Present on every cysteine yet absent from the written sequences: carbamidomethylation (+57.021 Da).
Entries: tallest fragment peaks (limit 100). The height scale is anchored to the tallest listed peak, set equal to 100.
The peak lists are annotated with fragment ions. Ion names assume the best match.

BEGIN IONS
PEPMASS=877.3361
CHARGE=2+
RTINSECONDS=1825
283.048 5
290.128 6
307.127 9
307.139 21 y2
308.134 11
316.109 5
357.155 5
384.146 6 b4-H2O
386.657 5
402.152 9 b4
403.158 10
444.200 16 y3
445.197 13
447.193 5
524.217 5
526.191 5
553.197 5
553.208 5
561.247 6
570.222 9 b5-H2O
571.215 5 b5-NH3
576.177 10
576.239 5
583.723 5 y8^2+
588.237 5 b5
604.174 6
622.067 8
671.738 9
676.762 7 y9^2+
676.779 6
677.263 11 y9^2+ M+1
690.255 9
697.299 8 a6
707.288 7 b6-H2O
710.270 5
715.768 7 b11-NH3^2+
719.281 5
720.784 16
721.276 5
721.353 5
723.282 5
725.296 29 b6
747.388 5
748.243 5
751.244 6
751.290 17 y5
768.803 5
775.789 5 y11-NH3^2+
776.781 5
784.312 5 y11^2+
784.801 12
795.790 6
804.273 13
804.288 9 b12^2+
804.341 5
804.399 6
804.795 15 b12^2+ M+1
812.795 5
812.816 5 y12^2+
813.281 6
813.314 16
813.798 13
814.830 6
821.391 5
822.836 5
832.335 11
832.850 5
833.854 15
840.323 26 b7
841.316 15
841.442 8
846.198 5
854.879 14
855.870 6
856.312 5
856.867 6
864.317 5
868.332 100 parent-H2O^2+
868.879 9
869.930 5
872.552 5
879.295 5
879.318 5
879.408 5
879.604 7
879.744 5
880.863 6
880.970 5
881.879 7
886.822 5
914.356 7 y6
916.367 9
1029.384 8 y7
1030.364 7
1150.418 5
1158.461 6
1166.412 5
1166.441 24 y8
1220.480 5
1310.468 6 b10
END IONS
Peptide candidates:
- EGQSWHDYCFHCK, very high
Modifications: only the fixed ones
Elemental formula: C76H100N22O23S2
Mass error: -11.2 ppm
Bonds covered: 10 of 12
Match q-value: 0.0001

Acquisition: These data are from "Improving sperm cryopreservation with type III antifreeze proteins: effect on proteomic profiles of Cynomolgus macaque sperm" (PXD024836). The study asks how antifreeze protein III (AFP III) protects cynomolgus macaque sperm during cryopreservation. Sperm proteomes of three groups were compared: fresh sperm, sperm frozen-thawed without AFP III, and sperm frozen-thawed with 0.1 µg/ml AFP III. Sample details: organism: Macaca fascicularis; material: sperm. Proteolytic enzyme: trypsin. The experiment used timsTOF Pro as its mass spectrometer.